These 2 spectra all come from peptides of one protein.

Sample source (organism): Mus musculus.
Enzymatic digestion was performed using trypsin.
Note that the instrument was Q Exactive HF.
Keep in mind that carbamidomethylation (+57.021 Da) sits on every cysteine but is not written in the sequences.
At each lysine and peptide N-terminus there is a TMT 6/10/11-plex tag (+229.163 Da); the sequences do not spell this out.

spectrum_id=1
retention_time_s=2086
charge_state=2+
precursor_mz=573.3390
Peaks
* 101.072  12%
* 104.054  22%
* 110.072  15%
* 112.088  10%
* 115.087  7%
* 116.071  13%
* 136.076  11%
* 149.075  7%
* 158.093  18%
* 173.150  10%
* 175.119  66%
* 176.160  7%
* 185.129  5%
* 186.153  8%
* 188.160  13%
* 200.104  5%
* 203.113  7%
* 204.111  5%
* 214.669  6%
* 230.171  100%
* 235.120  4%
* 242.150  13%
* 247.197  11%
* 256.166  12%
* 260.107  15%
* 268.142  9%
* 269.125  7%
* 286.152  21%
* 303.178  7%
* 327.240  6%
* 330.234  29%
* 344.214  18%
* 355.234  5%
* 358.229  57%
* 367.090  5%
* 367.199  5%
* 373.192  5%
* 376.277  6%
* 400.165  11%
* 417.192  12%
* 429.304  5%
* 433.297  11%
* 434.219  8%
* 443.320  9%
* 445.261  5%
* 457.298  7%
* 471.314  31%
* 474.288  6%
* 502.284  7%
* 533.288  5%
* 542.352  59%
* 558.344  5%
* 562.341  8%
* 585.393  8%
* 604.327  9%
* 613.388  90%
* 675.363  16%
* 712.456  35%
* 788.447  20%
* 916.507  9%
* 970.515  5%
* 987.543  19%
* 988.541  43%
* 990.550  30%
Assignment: QIAAVMQR (prob. 0.99)
Peak assignments: {"cleaved tag": 230.171, "b4": 613.388, "y1": 175.119, "b3": 542.352, "b1": 358.229, "b5": 712.456, "b2": 471.314, "a1": 330.234, "Imm-M": 104.054, "y2-NH3": 286.152, "y7": 788.447, "y1-NH3": 158.093, "y6": 675.363, "int(MQ)": 260.107, "int(AAV)": 242.150, "y3-NH3": 417.192, "Imm-Q": 101.072, "int(IAA)": 256.166, "Imm-R-NH3": 112.088, "y5": 604.327, "a2": 443.320, "a4": 585.393, "y3": 434.219, "y2": 303.178, "y4": 533.288, "int(IAAV)": 355.234, "int(AAVM)": 373.192, "int(IA)": 185.129}

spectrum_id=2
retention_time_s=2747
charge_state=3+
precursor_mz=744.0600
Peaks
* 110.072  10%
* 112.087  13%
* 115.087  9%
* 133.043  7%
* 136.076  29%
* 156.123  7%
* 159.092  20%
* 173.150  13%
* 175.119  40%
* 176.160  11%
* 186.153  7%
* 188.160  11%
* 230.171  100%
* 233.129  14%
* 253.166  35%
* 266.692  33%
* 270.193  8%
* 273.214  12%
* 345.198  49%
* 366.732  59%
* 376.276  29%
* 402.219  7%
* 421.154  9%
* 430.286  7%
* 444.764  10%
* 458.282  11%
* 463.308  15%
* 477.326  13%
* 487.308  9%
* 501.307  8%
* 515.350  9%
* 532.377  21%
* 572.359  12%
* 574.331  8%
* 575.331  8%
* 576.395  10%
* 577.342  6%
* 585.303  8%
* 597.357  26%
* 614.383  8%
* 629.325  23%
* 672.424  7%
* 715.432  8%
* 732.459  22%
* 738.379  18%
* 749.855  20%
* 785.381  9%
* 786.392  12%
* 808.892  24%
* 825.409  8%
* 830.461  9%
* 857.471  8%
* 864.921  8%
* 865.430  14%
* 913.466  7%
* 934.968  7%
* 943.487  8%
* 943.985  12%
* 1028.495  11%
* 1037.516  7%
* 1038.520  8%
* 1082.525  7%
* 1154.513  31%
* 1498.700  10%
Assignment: DIRPYCYWDAEKR (prob. 0.99)
Peak assignments: {"cleaved tag": 230.171, "y4++": 366.732, "b1": 345.198, "y1": 175.119, "y2++": 266.692, "Imm-Y": 136.076, "b3-NH3": 597.357, "y10++": 808.892, "y12+++": 629.325, "y4": 732.459, "y2": 532.377, "b9++": 749.855, "Imm-W": 159.092, "p-NH3+++": 738.379, "Imm-R-NH3": 112.087, "y12++ isotope": 943.985, "b2": 458.282, "b9": 1498.700, "y5-NH3": 830.461, "y2-NH3": 515.350, "int(EK)": 487.308, "int(PYC)": 421.154, "y12++": 943.487, "b5-NH3": 857.471, "b3": 614.383, "y4-NH3": 715.432, "int(IR)": 270.193, "y12-NH3++": 934.968, "a2": 430.286, "Imm-C(cam)": 133.043}

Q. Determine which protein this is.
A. Aspartate aminotransferase, cytoplasmic (Got1, P05201).

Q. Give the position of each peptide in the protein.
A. DIRPYCYWDAEKR (155-167), QIAAVMQR (208-215).

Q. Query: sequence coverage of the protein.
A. Coverage by residue: 21 of 413 (5%).